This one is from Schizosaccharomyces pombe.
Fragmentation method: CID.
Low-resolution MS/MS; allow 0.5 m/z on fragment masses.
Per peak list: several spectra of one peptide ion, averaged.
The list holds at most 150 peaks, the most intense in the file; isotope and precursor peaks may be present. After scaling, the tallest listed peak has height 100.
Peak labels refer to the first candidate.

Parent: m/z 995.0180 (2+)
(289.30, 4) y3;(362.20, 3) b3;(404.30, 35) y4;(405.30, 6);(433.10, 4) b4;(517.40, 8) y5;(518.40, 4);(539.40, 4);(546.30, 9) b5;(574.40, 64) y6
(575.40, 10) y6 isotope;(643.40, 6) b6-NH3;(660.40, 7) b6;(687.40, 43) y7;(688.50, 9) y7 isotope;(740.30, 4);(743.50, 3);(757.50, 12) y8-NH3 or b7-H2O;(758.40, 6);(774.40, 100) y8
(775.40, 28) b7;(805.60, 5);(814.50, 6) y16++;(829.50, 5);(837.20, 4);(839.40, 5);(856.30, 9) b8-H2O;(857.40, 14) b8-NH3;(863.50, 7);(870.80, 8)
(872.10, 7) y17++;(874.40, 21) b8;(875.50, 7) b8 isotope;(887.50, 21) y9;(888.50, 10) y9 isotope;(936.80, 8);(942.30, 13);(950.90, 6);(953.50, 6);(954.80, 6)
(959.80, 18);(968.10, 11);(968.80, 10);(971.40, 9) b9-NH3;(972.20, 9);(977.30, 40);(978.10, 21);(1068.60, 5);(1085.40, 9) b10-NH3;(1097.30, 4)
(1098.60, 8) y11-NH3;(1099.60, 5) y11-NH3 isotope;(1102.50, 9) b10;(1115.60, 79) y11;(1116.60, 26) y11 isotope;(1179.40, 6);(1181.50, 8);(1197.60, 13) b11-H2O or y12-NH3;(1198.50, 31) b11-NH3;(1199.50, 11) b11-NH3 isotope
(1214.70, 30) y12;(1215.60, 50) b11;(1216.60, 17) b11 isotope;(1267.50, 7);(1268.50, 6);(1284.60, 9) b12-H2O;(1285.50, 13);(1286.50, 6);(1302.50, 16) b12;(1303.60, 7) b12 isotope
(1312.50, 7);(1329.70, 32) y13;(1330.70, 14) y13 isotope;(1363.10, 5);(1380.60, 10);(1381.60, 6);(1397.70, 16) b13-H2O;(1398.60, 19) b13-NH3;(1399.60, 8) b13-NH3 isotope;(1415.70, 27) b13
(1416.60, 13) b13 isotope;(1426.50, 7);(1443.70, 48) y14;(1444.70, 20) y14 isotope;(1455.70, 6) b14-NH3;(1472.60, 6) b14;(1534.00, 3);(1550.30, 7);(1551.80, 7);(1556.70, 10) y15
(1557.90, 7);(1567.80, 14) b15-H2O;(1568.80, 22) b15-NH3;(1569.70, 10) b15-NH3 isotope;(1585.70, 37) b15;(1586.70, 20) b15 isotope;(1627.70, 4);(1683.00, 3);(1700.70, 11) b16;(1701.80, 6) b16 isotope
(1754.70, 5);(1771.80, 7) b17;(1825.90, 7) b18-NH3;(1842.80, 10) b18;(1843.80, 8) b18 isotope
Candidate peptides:
- VFDALNDVNNLSLGIDAAK (very strong, 99%)
Modified residues: none; Organism: Schizosaccharomyces pombe